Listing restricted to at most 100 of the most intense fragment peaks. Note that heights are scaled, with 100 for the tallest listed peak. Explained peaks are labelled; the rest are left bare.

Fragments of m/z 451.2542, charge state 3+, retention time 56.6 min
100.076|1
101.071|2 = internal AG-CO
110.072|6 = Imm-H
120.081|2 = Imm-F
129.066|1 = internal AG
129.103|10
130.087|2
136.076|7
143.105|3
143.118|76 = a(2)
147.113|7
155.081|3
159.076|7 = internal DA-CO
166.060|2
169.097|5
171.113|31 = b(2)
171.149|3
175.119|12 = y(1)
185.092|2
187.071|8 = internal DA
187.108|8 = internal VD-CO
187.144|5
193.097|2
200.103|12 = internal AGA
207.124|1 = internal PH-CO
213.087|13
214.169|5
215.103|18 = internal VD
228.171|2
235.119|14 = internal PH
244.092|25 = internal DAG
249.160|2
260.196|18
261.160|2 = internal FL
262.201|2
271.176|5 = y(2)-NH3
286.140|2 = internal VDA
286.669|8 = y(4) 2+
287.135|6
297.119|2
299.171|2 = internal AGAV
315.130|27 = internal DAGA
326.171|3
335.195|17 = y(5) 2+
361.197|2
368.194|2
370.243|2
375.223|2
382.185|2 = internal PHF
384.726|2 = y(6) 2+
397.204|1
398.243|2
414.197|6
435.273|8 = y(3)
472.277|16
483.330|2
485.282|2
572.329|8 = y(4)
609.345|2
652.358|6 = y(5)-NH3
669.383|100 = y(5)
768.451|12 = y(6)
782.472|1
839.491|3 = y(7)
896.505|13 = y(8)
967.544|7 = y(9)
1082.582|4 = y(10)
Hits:
#1 AVVDAGAVPHFLR (confident)
PTMs: none
Error: -0.0 ppm
Matched intensity: 76%
Backbone bonds with an ion: 10 of 12
Organism: Dreissena polymorpha
Residues whose order the peaks leave open: A1-V2, F11-L12

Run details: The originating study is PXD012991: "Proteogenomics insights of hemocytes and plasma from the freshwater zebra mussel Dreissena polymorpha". Derived from Dreissena polymorpha. The digesting enzyme was trypsin. Data were collected on Q Exactive.